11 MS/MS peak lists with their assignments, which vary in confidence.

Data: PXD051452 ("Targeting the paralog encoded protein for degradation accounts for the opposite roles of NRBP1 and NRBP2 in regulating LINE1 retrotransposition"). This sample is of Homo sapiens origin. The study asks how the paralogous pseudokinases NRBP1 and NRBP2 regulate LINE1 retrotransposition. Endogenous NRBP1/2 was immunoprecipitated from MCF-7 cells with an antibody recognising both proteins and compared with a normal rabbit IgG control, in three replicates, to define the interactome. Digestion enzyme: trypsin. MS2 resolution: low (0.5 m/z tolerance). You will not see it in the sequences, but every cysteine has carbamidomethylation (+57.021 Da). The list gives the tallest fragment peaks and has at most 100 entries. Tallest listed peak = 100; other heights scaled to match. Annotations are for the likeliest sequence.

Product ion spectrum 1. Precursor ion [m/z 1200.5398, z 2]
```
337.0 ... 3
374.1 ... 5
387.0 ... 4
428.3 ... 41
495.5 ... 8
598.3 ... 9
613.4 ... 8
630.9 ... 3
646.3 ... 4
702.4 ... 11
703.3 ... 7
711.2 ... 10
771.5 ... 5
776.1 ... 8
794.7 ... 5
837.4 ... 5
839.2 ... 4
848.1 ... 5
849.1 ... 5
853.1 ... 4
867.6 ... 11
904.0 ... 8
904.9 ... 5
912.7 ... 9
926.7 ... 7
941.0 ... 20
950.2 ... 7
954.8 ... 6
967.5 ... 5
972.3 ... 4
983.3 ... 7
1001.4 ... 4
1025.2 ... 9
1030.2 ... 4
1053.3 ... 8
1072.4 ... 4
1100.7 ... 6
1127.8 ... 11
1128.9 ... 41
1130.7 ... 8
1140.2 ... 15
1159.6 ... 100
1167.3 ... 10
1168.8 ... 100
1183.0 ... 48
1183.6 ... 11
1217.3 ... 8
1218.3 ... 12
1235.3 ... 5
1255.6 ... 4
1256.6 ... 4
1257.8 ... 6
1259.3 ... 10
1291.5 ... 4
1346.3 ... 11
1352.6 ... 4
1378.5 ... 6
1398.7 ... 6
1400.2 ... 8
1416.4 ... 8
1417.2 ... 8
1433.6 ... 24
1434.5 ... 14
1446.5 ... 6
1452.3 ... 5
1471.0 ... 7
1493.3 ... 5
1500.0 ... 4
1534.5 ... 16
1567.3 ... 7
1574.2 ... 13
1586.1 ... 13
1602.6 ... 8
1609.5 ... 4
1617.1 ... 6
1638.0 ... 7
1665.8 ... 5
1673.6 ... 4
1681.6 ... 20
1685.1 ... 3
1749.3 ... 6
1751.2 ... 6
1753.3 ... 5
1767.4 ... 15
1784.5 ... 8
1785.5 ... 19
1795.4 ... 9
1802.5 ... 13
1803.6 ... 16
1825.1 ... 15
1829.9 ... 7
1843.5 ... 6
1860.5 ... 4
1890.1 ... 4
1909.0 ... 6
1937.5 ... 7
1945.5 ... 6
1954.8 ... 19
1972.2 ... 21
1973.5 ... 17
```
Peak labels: y4 (428.3); y6 (598.3); y7 (711.2); b7-H2O (848.1); b7-NH3 (849.1); y9 (912.7); b8-NH3 (950.2); y10 (983.3); y11 (1130.7); y12 (1259.3); y13 (1346.3); b12-NH3 (1400.2); b12 (1417.2); y14 (1433.6); y14 isotope (1434.5); y15 (1534.5); b14 (1602.6); y16 (1665.8); b16-H2O (1784.5); b16-NH3 (1785.5); b16 (1802.5); b16 isotope (1803.6); b18-H2O (1954.8)
Plausible peptides:
  QDM[+31.9898]EQAMTSSEM[+15.9949]ANSLGLPALK (70%)
  QDMEQAM[+31.9898]TSSEM[+15.9949]ANSLGLPALK (10%)
The doubt is over which residue is modified.

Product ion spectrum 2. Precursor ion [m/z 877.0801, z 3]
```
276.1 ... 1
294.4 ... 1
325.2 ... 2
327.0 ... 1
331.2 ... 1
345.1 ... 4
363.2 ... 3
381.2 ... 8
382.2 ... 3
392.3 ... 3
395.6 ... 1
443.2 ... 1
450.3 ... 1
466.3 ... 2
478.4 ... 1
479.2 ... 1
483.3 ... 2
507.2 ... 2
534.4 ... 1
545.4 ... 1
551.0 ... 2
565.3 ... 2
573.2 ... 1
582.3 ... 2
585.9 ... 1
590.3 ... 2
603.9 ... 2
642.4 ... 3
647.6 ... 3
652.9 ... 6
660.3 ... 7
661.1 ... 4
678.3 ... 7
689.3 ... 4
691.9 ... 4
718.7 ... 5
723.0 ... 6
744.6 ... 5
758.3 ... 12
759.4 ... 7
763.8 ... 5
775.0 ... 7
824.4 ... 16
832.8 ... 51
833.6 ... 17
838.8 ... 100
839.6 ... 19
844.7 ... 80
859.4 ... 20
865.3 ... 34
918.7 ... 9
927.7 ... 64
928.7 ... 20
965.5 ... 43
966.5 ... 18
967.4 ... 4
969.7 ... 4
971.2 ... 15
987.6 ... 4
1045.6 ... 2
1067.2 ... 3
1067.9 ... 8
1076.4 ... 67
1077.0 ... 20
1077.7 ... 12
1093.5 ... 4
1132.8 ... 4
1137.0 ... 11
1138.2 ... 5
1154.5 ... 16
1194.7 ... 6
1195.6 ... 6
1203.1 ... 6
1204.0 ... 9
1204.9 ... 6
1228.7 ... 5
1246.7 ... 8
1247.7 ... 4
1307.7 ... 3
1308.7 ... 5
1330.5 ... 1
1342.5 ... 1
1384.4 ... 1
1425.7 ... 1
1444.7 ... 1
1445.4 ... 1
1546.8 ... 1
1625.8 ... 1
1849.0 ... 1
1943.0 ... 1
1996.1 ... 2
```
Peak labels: b6++ (345.1); b4-H3PO4 (381.2); b4-H3PO4 isotope (382.2); y9++ (483.3); b13-H2O++ (652.9); b7-H3PO4 (678.3); b6 (689.3); b14++ (718.7); y13++ (723.0); b7-H2O (758.3); b7-H2O isotope (759.4); b16-NH3++ or b16-H2O++ (824.4); b16++ or b17-H3PO4++ (832.8); precursor-H3PO4+++ (844.7); y18-H2O++ (918.7); y18++ (927.7); y9 (965.5); y9 isotope (966.5); y19++ (971.2); b10 (987.6); y21++ (1076.4); y10 (1093.5); b23-H2O++ or y23-H3PO4++ (1154.5); y23++ (1203.1); y24++ (1246.7); y12 (1307.7); y13 (1444.7)
Plausible peptides:
  HSSS[+79.9663]PLSPGGPTHLTKPTTTSSSER (70%)
  HSS[+79.9663]SPLSPGGPTHLTKPTTTSSSER (20%)
  HS[+79.9663]SSPLSPGGPTHLTKPTTTSSSER (5%)
The doubt is over which residue is modified.

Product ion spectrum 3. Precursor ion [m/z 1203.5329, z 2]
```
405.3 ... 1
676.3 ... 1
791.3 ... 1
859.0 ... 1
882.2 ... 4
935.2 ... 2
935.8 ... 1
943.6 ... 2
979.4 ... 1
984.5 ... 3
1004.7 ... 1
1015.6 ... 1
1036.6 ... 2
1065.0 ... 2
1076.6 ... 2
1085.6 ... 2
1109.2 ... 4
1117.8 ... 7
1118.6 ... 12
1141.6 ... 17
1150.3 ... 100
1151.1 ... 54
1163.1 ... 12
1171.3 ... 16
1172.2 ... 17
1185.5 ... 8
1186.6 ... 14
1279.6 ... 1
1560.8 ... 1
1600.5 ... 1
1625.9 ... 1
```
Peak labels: y5 (676.3); y7 (943.6); y18++ (1117.8); b10 (1150.3); b10 isotope (1151.1); b11 (1279.6)
Plausible peptides:
  GDVFTCSVM[+15.9949]HEALH[+15.9949]NHYTQK (15%)
  GDVFTCSVM[+15.9949]HEALHNH[+15.9949]YTQK (10%)
The doubt is over which residue is modified.

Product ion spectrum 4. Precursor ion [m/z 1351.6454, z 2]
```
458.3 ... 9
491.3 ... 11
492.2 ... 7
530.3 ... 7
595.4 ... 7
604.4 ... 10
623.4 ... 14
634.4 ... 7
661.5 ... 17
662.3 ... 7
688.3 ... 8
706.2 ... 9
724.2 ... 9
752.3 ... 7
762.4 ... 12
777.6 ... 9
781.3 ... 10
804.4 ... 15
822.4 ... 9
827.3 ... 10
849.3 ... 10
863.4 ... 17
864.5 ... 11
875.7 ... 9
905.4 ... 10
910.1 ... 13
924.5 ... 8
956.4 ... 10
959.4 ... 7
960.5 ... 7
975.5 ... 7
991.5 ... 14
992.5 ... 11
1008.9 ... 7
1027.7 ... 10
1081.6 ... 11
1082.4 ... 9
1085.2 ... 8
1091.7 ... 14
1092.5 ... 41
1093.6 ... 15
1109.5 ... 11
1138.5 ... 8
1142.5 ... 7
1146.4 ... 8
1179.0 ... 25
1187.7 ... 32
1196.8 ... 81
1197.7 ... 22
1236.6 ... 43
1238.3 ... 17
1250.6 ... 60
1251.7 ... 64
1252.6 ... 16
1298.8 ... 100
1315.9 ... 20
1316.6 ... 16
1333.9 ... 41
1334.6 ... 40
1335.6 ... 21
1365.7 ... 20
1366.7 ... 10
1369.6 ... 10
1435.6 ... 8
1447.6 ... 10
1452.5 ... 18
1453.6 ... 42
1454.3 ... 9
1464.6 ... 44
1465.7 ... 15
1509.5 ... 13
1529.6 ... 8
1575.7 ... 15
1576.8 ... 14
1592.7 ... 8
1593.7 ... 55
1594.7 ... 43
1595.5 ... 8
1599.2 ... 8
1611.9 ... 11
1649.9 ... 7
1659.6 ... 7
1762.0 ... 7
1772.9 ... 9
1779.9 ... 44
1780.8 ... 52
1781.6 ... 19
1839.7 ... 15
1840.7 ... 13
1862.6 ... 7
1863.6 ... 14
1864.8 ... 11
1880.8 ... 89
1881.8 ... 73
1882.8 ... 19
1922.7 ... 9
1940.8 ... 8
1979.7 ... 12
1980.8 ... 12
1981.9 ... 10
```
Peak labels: y4 (491.3); y5 (604.4); y6 (661.5); y6 isotope (662.3); y7 (762.4); b7-H2O (804.4); b7 (822.4); y8 (863.4); y8 isotope (864.5); b8-H2O (905.4); y9 (991.5); y9 isotope (992.5); a9 or y20-H2O++ (1081.6); y10 (1092.5); y10 isotope (1093.6); b9 (1109.5); y22-H2O++ (1187.7); y22++ (1196.8); b10 (1238.3); y12 (1250.6); y13 (1365.7); y13 isotope (1366.7); y14-NH3 (1447.6); b12 (1452.5); y14 (1464.6); y14 isotope (1465.7); b13 (1509.5); y15-H2O (1575.7); y15-H2O isotope (1576.8); b14-H2O (1592.7); y15 (1593.7); y15 isotope (1594.7); y16-H2O (1762.0); y16 (1779.9); y16 isotope (1780.8); b16 (1839.7); b16 isotope (1840.7); y17 (1880.8); y17 isotope (1881.8); b17 (1940.8); y18 (1979.7); y18 isotope (1980.8)
Plausible peptides:
  YFPDVTVTWEVDGTTQTTGIE[+14.0157]NSK (80%)

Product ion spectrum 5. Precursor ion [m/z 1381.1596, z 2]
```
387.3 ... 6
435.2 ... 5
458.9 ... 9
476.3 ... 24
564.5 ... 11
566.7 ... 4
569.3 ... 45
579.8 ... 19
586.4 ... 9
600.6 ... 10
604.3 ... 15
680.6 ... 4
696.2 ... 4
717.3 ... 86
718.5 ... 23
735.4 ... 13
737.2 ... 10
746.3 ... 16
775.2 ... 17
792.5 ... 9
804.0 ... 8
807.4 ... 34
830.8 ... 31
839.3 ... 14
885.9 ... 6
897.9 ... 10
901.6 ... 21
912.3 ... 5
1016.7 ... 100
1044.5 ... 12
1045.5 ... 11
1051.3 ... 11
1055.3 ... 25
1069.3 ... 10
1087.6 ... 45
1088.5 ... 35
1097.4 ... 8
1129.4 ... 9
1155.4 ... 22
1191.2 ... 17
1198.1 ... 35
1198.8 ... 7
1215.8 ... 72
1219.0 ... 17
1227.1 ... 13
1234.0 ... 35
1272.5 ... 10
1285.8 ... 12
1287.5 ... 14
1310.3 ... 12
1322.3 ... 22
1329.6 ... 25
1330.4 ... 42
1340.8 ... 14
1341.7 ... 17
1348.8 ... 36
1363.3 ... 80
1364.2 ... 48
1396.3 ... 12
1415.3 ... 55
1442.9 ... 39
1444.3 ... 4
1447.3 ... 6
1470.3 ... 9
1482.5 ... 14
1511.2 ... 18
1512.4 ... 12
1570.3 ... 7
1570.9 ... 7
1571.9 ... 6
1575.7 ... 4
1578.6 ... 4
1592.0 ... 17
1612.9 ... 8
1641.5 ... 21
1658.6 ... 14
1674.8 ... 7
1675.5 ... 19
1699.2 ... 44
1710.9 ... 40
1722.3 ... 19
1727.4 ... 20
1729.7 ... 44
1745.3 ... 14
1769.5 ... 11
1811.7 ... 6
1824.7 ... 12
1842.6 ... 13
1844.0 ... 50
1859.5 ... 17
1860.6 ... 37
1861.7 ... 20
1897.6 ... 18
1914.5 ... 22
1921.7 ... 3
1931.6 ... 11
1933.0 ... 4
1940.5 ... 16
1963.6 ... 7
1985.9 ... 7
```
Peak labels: y4 (476.3); y5-H2O (586.4); y5 (604.3); y6 (717.3); y7 (830.8); y8 (901.6); y9 (1016.7); b9-H2O (1044.5); y10 (1087.6); y10 isotope (1088.5); y11-NH3 (1198.8); y11 (1215.8); y12 (1329.6); y13 (1442.9); y14 (1570.9); y14 isotope (1571.9); b14 (1674.8); y17-NH3 (1985.9)
Plausible peptides:
  LQM[+15.9949]EAGLCE[+14.0157]EQLNQADALLQSDVR (45%)
  LQM[+15.9949]E[+14.0157]AGLCEEQLNQADALLQSDVR (35%)
  LQM[+15.9949]EAGLCEE[+14.0157]QLNQADALLQSDVR (5%)
The doubt is over which residue is modified.

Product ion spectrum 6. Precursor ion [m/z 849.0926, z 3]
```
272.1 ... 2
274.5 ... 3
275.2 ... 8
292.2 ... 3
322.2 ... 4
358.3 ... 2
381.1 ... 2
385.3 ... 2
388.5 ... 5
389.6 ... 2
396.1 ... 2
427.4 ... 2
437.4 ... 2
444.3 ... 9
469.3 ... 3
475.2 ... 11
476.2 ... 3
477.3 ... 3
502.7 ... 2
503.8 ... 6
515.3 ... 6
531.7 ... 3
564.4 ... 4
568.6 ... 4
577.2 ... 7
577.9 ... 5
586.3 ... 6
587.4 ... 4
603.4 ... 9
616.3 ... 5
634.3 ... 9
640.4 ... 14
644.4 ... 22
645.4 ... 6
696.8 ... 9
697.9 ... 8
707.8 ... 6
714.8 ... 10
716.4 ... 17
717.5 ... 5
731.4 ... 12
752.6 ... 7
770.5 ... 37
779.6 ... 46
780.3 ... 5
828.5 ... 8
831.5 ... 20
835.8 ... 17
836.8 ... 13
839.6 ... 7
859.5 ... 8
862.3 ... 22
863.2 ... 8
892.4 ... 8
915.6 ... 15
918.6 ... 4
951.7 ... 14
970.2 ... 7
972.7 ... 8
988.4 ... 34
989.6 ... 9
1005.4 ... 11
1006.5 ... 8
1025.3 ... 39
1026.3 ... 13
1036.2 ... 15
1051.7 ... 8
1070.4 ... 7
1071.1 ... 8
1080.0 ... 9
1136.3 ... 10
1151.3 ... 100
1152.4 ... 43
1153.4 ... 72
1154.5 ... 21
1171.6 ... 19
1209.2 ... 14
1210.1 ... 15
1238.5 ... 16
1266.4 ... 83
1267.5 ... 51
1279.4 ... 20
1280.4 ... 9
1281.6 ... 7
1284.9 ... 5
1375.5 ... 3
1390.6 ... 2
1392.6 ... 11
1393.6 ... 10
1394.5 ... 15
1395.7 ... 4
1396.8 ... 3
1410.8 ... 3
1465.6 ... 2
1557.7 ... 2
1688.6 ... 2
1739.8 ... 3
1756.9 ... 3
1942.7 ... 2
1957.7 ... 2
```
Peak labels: y3 (275.2); b4 (444.3); y5 (475.2); y5 isotope (476.2); b5 (515.3); b10++ (577.2); y6 (603.4); y11++ (640.4); b6 (644.4); b6 isotope (645.4); y12++ (696.8); y7 (716.4); y7 isotope (717.5); b7 (731.4); b13-H2O++ (770.5); b13++ (779.6); y8 (859.5); b8 (862.3); b8 isotope (863.2); b15++ (915.6); y16++ (951.7); y9 (988.4); y9 isotope (989.6); b9 (1025.3); b9 isotope (1026.3); b17++ (1036.2); y18++ (1051.7); b18-H2O++ (1070.4); b10-NH3 or b19++ (1136.3); y10 or y20++ (1151.3); b10 (1153.4); b10 isotope (1154.5); b20++ (1171.6); b11 (1266.4); b11 isotope (1267.5); y11 (1279.4); y11 isotope (1280.4); y12 (1392.6); y12 isotope (1393.6); b12 (1394.5); b13 (1557.7)
Plausible peptides:
  SRAEAESMYQIKYEE[+14.0157]LQSLAGK (75%)
  SRAEAESMYQIKYE[+14.0157]ELQSLAGK (15%)
The doubt is over which residue is modified.

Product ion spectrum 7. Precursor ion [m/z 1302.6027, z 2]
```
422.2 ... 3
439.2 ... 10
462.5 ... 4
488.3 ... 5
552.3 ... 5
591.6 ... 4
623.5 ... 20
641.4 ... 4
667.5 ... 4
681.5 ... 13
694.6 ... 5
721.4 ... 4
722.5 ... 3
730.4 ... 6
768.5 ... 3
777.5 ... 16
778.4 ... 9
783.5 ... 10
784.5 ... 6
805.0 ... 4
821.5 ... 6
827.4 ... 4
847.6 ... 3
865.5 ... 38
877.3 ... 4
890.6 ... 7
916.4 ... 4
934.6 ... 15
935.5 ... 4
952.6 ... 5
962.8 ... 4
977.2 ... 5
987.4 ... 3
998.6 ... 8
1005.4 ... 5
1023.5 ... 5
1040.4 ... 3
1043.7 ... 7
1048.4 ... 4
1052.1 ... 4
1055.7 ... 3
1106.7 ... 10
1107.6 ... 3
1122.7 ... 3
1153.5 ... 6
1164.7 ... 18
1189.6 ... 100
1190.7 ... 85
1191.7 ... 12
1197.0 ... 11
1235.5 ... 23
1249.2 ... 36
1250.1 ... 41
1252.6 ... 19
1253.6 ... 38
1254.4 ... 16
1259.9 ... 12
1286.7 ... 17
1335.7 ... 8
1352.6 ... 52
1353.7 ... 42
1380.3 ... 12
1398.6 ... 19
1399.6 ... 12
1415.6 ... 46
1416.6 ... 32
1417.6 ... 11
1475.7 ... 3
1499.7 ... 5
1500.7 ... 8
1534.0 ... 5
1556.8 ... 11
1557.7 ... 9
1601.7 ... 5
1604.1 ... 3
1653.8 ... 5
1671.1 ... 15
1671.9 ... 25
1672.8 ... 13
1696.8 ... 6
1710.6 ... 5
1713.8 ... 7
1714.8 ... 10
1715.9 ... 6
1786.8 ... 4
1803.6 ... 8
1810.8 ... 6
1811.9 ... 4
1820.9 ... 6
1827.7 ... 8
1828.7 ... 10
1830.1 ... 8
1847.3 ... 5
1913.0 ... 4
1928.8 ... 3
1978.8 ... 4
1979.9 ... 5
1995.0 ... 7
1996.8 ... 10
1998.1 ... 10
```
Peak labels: y6 (777.5); y6 isotope (778.4); b7 (821.5); y7 (890.6); b8-H2O (916.4); b8 (934.6); b8 isotope (935.5); y8 (1005.4); b9 (1048.4); y10 (1189.6); y10 isotope (1190.7); y20++ (1197.0); b11-NH3 (1235.5); b11 (1252.6); y11-NH3 (1335.7); y11 (1352.6); y11 isotope (1353.7); b12-NH3 (1398.6); b12-NH3 isotope (1399.6); b12 (1415.6); b12 isotope (1416.6); y12 (1499.7); y13 (1556.8); y13 isotope (1557.7); y14-NH3 (1653.8); y14 (1671.1); b15-H2O (1696.8); b15 (1714.8); b15 isotope (1715.9); b16-NH3 (1810.8); b16-NH3 isotope (1811.9); b16 (1827.7); b16 isotope (1828.7); y16-H2O (1913.0); b18-NH3 (1996.8)
Plausible peptides:
  [+26.0157]-SVSLTCM[+15.9949]INGFYPSDISVEWEK (85%)

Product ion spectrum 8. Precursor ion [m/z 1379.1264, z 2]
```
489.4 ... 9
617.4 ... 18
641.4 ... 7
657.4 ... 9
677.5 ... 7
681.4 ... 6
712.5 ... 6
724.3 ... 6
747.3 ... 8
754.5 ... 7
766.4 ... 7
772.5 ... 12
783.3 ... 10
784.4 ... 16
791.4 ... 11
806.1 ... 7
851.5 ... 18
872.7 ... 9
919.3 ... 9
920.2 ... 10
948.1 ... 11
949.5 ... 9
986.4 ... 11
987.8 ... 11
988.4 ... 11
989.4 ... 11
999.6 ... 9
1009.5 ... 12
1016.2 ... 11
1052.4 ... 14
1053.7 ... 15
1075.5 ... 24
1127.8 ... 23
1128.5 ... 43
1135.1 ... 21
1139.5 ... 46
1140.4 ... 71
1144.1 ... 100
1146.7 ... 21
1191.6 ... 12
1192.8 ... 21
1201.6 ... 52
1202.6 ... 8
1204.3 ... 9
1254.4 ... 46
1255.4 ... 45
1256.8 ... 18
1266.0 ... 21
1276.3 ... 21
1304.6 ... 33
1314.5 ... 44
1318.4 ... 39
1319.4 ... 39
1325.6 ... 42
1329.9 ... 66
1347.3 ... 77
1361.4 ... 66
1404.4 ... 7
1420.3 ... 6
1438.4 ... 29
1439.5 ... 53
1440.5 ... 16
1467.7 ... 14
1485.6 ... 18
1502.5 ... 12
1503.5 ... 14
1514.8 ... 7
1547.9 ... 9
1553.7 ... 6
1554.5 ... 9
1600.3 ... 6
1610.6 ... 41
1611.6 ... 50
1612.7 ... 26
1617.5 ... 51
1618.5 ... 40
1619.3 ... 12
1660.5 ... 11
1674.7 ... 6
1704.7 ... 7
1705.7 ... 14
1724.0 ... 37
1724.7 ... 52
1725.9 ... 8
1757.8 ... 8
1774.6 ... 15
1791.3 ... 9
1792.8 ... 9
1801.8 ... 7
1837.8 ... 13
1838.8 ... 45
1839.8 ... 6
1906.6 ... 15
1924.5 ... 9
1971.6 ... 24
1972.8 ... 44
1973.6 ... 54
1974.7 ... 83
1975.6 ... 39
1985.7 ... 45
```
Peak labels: y4 (489.4); y5 (617.4); b6 (657.4); y6-NH3 (747.3); y15++ (806.1); y7 (851.5); b8 (919.3); b9-H2O (1016.2); y9 (1052.4); y10 (1139.5); y21++ (1144.1); y22++ (1201.6); b11 (1204.3); y11 (1254.4); y11 isotope (1255.4); y23++ (1266.0); y13 (1438.4); b14-H2O (1485.6); b14 (1503.5); y14 (1553.7); y15 (1610.6); y15 isotope (1611.6); b16 or y16-H2O (1705.7); y16 (1724.0); b17-H2O (1774.6); b17 (1792.8); y17 (1838.8); y17 isotope (1839.8); b18 (1906.6); y18 (1985.7)
Plausible peptides:
  LLEDGEDFN[+0.9840]LGDALDSSNSM[+15.9949]QTIQK (30%)
  LLEDGEDFNLGDALDSSN[+0.9840]SM[+15.9949]QTIQK (10%)
The doubt is over which residue is modified.

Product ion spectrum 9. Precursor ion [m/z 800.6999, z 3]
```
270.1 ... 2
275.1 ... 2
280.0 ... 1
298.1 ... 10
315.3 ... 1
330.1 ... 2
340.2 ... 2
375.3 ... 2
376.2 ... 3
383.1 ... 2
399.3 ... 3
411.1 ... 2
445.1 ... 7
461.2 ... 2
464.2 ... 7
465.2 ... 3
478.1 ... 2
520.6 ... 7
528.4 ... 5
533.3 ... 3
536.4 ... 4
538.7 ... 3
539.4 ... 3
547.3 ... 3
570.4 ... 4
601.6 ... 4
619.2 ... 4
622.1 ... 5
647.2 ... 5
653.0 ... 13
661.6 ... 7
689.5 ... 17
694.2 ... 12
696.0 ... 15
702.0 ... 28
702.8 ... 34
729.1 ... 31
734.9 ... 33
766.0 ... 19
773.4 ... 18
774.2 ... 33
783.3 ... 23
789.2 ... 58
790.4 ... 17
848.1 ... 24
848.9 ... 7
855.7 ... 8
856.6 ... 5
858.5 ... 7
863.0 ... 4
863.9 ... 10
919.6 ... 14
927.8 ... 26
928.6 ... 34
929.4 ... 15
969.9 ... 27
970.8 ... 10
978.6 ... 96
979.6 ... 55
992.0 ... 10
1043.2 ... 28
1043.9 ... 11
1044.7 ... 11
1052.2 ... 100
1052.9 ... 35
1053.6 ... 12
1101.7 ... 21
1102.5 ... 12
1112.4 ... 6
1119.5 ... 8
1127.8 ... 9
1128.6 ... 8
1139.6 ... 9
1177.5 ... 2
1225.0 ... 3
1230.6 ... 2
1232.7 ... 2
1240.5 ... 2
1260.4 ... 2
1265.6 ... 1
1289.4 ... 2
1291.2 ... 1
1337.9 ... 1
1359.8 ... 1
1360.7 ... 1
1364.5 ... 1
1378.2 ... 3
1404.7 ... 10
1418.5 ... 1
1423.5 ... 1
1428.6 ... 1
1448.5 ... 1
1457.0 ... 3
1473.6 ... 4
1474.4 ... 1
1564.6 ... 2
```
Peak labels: b3 (298.1); y3 (376.2); b4 (445.1); y7++ (464.2); y4 (539.4); y15+++ (619.2); y16+++ (653.0); y11++ (689.5); y17+++ (702.0); y18+++ (734.9); y6-NH3 or y19+++ (773.4); y14++ (848.1); b15++ (863.0); y15++ (927.8); y16-NH3++ or y16-H2O++ (969.9); y16++ (978.6); y17-H2O++ (1043.2); y17++ (1052.2); y18++ (1101.7); b19++ (1127.8); b13 (1473.6); b13 isotope (1474.4)
Plausible peptides:
  [+26.0157]-GDVFTCSVMHEALHNHYTQK (80%)

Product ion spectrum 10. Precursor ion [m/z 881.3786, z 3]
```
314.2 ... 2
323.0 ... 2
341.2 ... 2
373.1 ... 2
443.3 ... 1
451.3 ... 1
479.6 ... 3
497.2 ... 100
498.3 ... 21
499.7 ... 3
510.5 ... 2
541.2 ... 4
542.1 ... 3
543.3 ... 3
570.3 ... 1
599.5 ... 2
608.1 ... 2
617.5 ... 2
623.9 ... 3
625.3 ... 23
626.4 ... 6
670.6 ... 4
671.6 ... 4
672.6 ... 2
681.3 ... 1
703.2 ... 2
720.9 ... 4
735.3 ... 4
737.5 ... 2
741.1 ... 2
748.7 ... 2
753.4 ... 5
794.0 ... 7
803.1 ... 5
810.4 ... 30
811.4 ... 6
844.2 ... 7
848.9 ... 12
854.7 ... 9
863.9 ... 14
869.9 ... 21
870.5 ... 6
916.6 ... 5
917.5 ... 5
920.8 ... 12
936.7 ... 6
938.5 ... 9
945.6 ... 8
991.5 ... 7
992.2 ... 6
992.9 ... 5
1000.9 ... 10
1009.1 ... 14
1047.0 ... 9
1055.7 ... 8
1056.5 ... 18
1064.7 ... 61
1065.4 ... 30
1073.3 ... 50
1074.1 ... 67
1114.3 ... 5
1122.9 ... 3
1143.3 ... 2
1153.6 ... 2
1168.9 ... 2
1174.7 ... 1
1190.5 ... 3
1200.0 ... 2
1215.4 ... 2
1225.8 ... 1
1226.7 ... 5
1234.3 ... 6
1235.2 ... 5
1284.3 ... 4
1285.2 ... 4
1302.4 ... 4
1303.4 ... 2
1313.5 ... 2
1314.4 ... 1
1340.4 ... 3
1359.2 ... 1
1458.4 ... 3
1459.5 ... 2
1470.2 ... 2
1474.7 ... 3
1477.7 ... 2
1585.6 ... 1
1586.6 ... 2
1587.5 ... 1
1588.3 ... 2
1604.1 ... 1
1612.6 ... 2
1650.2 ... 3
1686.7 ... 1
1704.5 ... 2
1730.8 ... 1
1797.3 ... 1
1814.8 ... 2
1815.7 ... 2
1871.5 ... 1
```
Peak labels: y4 (497.2); y4 isotope (498.3); b5-H2O (541.2); y5 (625.3); y5 isotope (626.4); y6 (753.4); b7 (803.1); y7 (810.4); y7 isotope (811.4); y16++ (920.8); y8 (938.5); b17++ (945.6); b18++ (1009.1); b19-H2O++ (1064.7); b19-NH3++ (1065.4); b19++ (1073.3); y19++ (1114.3); y21-H2O++ (1190.5); b11 (1302.4); b11 isotope (1303.4); y12 (1340.4)
Plausible peptides:
  EDGNE[+14.0157]EDKENQGDETQGQQPPQR (65%)
  E[+14.0157]DGNEEDKENQGDETQGQQPPQR (15%)
The doubt is over which residue is modified.

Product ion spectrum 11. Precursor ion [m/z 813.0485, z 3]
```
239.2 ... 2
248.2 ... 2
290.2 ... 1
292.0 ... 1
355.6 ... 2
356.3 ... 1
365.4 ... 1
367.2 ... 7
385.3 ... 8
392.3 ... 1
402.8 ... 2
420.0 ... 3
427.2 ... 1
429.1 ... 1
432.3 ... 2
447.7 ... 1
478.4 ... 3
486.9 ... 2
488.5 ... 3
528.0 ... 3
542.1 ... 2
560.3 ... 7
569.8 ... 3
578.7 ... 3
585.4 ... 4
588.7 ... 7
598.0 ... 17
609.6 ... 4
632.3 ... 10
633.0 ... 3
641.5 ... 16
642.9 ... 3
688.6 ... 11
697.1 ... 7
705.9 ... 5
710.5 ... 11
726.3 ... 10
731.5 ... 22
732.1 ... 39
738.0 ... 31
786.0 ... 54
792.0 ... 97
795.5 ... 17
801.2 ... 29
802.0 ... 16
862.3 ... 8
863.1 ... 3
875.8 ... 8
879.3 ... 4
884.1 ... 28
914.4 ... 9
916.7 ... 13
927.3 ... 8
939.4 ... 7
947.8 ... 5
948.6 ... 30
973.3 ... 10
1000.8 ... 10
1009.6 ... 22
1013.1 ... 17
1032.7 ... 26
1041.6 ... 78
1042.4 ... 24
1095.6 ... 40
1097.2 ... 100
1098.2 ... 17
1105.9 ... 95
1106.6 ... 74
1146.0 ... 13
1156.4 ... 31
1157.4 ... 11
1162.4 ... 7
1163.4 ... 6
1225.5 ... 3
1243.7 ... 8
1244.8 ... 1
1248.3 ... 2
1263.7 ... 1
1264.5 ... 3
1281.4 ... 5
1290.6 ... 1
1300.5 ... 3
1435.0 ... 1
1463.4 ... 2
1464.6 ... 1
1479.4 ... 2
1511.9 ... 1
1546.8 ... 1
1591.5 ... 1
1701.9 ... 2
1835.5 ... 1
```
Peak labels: y2 (248.2); b5 (542.1); b10++ (578.7); y5 (585.4); y10-H2O++ (588.7); y10++ (598.0); y11-H2O++ (632.3); y11++ (641.5); y12++ (705.9); y6 or b13++ (732.1); y19+++ (738.0); y15++ (884.1); b8 (914.4); b16++ (927.3); y16-H2O++ (939.4); y16++ (948.6); b9-H2O (1009.6); y17++ (1013.1); y18-H2O++ (1032.7); y18++ (1041.6); b19++ (1095.6); y19-H2O++ (1097.2); y19++ (1105.9); b20++ (1146.0); b10 (1156.4); b10 isotope (1157.4); b11-H2O (1225.5); b11 (1243.7); b11 isotope (1244.8); y11-NH3 (1264.5); y11 (1281.4); b12 (1300.5)
Plausible peptides:
  LLEGEESRLESGM[+31.9898]QNM[+15.9949]SIHTK (90%)